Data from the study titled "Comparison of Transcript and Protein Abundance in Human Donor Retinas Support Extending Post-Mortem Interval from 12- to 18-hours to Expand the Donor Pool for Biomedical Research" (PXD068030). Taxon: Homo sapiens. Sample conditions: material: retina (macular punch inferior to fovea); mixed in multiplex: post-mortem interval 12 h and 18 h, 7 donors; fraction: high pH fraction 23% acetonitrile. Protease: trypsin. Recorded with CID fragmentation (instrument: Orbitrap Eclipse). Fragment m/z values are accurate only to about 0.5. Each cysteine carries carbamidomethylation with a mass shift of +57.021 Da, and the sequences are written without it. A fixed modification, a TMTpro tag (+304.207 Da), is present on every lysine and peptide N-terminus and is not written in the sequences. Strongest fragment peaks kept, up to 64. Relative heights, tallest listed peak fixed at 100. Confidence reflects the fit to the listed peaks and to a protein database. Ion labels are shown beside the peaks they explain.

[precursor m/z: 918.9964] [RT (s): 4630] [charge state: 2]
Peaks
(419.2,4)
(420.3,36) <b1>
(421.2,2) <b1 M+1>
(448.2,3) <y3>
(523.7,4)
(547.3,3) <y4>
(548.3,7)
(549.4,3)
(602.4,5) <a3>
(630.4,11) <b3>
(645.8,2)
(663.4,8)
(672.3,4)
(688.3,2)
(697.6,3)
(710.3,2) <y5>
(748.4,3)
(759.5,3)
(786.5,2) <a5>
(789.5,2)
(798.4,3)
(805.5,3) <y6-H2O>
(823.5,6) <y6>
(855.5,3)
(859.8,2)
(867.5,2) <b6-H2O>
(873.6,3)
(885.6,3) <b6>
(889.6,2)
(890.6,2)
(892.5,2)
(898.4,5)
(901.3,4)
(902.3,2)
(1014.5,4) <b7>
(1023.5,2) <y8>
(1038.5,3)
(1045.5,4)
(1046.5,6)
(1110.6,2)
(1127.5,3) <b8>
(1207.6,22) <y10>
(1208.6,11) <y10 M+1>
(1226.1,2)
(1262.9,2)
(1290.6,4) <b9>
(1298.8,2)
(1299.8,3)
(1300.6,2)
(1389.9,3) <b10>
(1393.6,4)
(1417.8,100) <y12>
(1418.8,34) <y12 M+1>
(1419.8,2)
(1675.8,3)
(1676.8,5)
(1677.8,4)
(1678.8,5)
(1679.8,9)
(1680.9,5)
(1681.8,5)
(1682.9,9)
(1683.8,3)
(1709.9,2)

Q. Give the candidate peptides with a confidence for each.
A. DPLPSAELYVLCR
Probability: 0.99

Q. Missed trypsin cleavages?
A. Zero.